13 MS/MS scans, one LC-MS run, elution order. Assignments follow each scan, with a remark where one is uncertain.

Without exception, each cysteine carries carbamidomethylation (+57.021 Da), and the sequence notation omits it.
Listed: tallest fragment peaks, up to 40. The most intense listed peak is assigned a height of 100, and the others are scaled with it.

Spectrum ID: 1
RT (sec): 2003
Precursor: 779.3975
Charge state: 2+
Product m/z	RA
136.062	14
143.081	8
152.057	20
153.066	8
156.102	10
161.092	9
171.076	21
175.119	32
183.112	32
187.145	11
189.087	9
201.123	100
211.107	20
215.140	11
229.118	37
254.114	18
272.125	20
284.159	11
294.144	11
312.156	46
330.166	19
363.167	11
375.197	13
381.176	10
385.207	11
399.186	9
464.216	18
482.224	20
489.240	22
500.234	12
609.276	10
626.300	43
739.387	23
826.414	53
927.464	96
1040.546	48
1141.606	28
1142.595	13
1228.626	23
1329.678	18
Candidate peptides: {"EVTSTITSLHNAER": "99%"}
Backbone bonds with an ion: 11 of 13 | Protein match: Lipoprotein (PROFUN_05425, A0A2P6NQS3)
Assignments:
- 201.12: a2
- 927.46: y8
- 826.41: y7
- 1040.55: y9
- 312.16: b3-H2O
- 626.30: y5
- 229.12: b2
- 175.12: y1
- 1141.61: y10
- 1228.63: y11
- 739.39: y6
- 489.24: y4
- 171.08: int(TS-H2O)
- 211.11: b2-H2O
- 330.17: b3
- 1329.68: y12
- 375.20: y3
- 500.23: b5-H2O
- 215.14: int(TI)
- 187.15: int(TI-CO)
- 609.28: y5-NH3
- 189.09: int(TS)
- 399.19: b4-H2O
- 161.09: int(TS-CO)

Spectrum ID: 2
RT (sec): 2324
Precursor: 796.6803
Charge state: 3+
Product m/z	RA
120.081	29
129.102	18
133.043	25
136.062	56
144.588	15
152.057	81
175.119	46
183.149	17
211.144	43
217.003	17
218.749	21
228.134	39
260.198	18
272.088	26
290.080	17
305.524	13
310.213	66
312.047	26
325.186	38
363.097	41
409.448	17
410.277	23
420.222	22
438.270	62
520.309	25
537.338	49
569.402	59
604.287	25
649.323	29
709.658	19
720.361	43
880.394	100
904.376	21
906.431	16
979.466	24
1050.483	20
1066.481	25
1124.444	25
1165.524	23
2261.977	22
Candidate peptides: {"RDGFGASGSCEVDAVCATQSGTR": "90%"}
Backbone bonds with an ion: 10 of 22
Assignments:
- 880.39: y8
- 175.12: y1
- 720.36: y7
- 649.32: y6
- 120.08: immonium F
- 604.29: b6
- 1124.44: b11
- 133.04: immonium C(cam)
- 979.47: y9
- 1165.52: y11
- 420.22: y4
- 1050.48: y10

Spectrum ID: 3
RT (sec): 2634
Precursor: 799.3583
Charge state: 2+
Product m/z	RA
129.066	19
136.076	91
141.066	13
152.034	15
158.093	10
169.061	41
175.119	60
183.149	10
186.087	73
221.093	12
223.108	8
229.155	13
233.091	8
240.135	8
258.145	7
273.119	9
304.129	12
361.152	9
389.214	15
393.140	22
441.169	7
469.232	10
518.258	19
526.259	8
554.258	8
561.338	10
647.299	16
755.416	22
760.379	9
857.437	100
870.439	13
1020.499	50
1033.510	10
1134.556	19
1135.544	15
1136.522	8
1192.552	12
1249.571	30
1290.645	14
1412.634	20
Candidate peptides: {"GQYGGDYPIEEVDR": "99%"}
Backbone bonds with an ion: 10 of 13 | Protein match: Peptidase S53 domain-containing protein (PROFUN_00982, A0A2P6N4C6)
Assignments:
- 857.44: y7
- 136.08: immonium Y
- 186.09: b2
- 175.12: y1
- 1020.50: y8
- 169.06: b2-NH3
- 1249.57: y11
- 393.14: int(YGGD)
- 1412.63: y12
- 518.26: y4
- 647.30: y5
- 389.21: y3
- 221.09: int(YG)
- 1192.55: y10
- 158.09: a2
- 469.23: int(PIEE)
- 273.12: y2-NH3
- 760.38: y6

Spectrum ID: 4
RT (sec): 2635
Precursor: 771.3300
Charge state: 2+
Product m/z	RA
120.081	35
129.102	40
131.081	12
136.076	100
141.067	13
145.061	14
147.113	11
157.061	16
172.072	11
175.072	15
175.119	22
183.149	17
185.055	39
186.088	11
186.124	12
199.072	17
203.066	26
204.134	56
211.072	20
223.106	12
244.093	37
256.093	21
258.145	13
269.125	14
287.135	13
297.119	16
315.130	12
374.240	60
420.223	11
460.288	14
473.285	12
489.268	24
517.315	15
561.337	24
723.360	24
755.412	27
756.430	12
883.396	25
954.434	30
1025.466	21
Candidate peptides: {"N[+0.9840]SAN[+0.9840]GAAACSFDGIGK": "98%"}
Backbone bonds with an ion: 9 of 15
Assignments:
- 374.24: y4
- 204.13: y2
- 129.10: y1-H2O
- 185.06: b2-H2O
- 244.09: int(AN[+0.9840]G)
- 120.08: immonium F
- 954.43: y9
- 203.07: b2
- 883.40: y8
- 489.27: y5
- 723.36: y7
- 256.09: b3-H2O
- 1025.47: y10
- 175.07: a2
- 315.13: int(AN[+0.9840]GA)
- 186.12: y2-H2O
- 147.11: y1

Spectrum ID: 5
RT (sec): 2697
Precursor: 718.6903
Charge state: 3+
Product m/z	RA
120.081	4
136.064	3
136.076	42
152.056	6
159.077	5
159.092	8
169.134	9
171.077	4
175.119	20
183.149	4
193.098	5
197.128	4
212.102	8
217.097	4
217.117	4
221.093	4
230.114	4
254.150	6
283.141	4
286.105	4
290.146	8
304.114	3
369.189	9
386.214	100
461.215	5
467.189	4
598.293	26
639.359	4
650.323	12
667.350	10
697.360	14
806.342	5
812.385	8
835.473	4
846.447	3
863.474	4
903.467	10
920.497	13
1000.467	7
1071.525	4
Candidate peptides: {"QN[+0.9840]GRPIPVGYASTDVPDPNR": "90%"}
Backbone bonds with an ion: 9 of 19 | Protein match: X8 domain-containing protein (PROFUN_10781, A0A2P6NCY2)
Assignments:
- 386.21: y3
- 136.08: immonium Y
- 598.29: y5
- 175.12: y1
- 697.36: y6
- 920.50: b9
- 650.32: b6-NH3
- 667.35: b6
- 903.47: b9-NH3
- 369.19: y3-NH3
- 169.13: int(PV-CO)
- 812.39: y7
- 212.10: int(PN)
- 1000.47: y9
- 254.15: int(PVG)
- 193.10: int(GY-CO)
- 159.08: int(AS)
- 639.36: a6
- 197.13: int(PV)
- 221.09: int(GY)
- 286.11: int(STD-H2O)
- 835.47: a8
- 863.47: b8
- 304.11: int(STD)
- 846.45: b8-NH3

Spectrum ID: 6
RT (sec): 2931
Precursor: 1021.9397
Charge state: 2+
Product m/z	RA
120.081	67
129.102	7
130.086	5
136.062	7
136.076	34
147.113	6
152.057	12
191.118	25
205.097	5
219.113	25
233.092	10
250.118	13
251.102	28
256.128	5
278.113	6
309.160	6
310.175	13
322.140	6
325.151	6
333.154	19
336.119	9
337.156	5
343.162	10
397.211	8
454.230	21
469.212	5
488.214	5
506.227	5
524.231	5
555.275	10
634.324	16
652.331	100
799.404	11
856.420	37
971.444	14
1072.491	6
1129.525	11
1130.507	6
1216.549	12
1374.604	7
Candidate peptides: {"FANYGDGTSGTN[+0.9840]GFPTGSYK selected as M+1": "90%"}
Backbone bonds with an ion: 15 of 19 | Protein match: Uncharacterized protein (PROFUN_12677, A0A2P6N725)
Assignments:
- 652.33: y6
- 120.08: immonium F
- 856.42: y8
- 136.08: immonium Y
- 251.10: int(SY)
- 191.12: a2
- 219.11: b2
- 454.23: y4
- 333.15: b3
- 634.32: y6-H2O
- 971.44: y9
- 250.12: int(NY-CO)
- 310.18: y2
- 1216.55: y12
- 799.40: y7
- 1129.53: y11
- 343.16: int(PTGS)
- 233.09: int(SY-H2O)
- 555.28: y5
- 336.12: int(YGD)
- 397.21: y3
- 129.10: y1-H2O
- 1374.60: y14
- 147.11: y1
- 1072.49: y10
- 278.11: int(NY)
- 130.09: y1-NH3
- 506.23: int(PTGSY)
- 256.13: int(PTG)
- 205.10: int(GF)

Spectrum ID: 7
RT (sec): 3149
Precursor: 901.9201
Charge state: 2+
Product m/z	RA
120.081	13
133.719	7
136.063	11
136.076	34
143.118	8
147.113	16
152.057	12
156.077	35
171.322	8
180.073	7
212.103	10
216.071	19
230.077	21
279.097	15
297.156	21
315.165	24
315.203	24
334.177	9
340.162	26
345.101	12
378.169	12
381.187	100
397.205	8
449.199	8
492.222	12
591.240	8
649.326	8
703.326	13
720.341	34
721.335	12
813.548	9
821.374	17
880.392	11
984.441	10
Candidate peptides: {"GDGLYDVVYTPNQPGAH": "90%"}
Backbone bonds with an ion: 5 of 16 | Protein match: Calponin-homology (CH) domain-containing protein (PROFUN_04164, A0A2P6NVT1)
Assignments:
- 381.19: y4
- 156.08: y1
- 720.34: y7
- 136.08: immonium Y
- 340.16: int(PNQ)
- 230.08: b3
- 279.10: int(YD)
- 492.22: y5-NH3
- 984.44: y9
- 212.10: int(PN)
- 334.18: int(GLY)
- 449.20: int(DGLY)

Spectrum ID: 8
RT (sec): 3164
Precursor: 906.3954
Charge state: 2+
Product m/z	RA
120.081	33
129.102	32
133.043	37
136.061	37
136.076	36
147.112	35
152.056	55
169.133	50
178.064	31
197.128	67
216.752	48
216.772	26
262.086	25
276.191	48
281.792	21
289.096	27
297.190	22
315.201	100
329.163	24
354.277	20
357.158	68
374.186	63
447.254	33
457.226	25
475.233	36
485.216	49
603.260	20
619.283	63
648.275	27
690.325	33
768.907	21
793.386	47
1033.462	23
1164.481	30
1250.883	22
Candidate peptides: {"[+26.0157]-LGCQYMDDLAGSCPAK": "90%"}
Backbone bonds with an ion: 10 of 15 | Protein match: VWFA domain-containing protein (PROFUN_06232, A0A2P6NE45)
Assignments:
- 315.20: y3
- 357.16: b3
- 197.13: b2
- 619.28: y6
- 169.13: a2
- 485.22: b4
- 133.04: immonium C(cam)
- 136.08: immonium Y
- 475.23: y4
- 147.11: y1
- 690.33: y7
- 129.10: y1-H2O
- 1164.48: y11
- 648.28: b5
- 289.10: int(CQ)
- 329.16: a3
- 1033.46: y10
- 297.19: y3-H2O

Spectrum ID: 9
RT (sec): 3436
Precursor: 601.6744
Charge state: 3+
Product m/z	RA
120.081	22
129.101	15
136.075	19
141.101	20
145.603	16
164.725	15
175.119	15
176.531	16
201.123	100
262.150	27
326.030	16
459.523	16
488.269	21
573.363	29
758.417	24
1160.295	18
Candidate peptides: {"SLSLNSSTTVNITVPIR selected as M+1": "30%", "anything else": "70%"}
Assignments:
- 201.12: b2
- 175.12: y1

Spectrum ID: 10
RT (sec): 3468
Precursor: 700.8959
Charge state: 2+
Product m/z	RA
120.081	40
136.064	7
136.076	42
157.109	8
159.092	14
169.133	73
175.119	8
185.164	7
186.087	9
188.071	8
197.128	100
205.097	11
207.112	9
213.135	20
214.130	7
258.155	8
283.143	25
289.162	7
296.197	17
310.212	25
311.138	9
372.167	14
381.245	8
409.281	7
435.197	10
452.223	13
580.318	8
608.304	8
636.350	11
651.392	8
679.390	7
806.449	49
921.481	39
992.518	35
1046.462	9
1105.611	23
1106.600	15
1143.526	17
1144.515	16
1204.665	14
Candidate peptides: {"VPVLAN[+0.9840]GIAIYGGR": "99%"}
Backbone bonds with an ion: 9 of 13 | Protein match: Coagulation factor 5/8 type domain-containing protein (PROFUN_04902, A0A2P6NF65)
Assignments:
- 197.13: b2
- 169.13: a2
- 806.45: y8
- 136.08: immonium Y
- 921.48: y9
- 992.52: y10
- 310.21: int(PVL)
- 1105.61: y11
- 296.20: b3
- 1204.67: y12
- 452.22: y4
- 636.35: y6
- 435.20: y4-NH3
- 157.11: y1-H2O
- 175.12: y1
- 289.16: y3
- 409.28: b4
- 214.13: y2-H2O

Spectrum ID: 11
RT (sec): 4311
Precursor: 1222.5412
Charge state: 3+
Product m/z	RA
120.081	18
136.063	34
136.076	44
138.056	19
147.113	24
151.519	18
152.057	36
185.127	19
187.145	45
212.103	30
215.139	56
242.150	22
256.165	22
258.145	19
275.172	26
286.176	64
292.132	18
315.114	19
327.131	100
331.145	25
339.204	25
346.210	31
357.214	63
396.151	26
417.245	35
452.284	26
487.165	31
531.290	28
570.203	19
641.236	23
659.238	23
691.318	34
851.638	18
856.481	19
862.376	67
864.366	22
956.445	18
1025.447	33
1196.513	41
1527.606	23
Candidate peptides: {"TIAAIQYLCGLYPNDCTAITDN[+0.9840]GNYGNCNAAQK": "90%"}
Backbone bonds with an ion: 13 of 32
Assignments:
- 327.13: int(PND)
- 862.38: y8
- 286.18: b3
- 357.21: b4
- 215.14: b2
- 187.15: a2
- 136.08: immonium Y
- 1196.51: y11
- 417.25: y4
- 691.32: y6
- 1025.45: y9
- 346.21: y3
- 212.10: int(PN)
- 531.29: y5
- 452.28: b5-H2O
- 275.17: y2
- 331.15: int(LCG)
- 339.20: b4-H2O
- 147.11: y1
- 1527.61: y14
- 256.17: int(IAA)
- 242.15: int(IQ)
- 185.13: int(IA)
- 258.15: y2-NH3
- 292.13: int(QY)

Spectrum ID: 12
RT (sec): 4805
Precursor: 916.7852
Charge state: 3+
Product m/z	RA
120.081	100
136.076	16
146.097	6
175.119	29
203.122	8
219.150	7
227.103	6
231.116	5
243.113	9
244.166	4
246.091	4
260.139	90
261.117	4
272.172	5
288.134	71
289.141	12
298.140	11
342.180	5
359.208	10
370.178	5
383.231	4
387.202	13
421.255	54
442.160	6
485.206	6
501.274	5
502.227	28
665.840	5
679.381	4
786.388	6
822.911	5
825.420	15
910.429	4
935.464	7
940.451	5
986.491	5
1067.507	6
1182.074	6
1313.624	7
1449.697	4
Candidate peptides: {"[+26.0157]-NFVDLYTPEALEPHRDFAADFVR": "35%", "anything else": "65%"}
Assignments:
- 120.08: immonium F
- 260.14: a2
- 288.13: b2
- 421.26: y3
- 175.12: y1
- 502.23: b4
- 136.08: immonium Y
- 825.42: y7
- 387.20: b3
- 298.14: int(PEA)
- 359.21: a3
- 935.46: y16++
- 485.21: b4-NH3
- 227.10: int(PE)
- 370.18: b3-NH3
- 665.84: y11++
- 940.45: y8

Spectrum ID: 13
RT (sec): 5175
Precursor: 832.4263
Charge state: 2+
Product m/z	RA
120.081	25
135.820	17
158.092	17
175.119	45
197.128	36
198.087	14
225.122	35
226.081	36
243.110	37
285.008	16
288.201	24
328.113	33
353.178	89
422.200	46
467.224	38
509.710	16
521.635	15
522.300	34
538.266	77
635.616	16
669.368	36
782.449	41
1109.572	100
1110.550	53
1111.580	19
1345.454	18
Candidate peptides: {"QLQNAPDDIFSFIR": "90%"}
Backbone bonds with an ion: 5 of 13 | Protein match: Ice nucleation protein (PROFUN_00189, A0A2P6P0Y4)
Assignments:
- 353.18: b3-NH3
- 538.27: b5-NH3
- 175.12: y1
- 782.45: y6
- 467.22: b4-NH3
- 243.11: int(QN)
- 669.37: y5
- 225.12: b2-NH3
- 522.30: y4
- 328.11: int(PDD)
- 120.08: immonium F
- 288.20: y2
- 158.09: y1-NH3

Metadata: Digestion protease: trypsin. Data were collected on Q Exactive HF.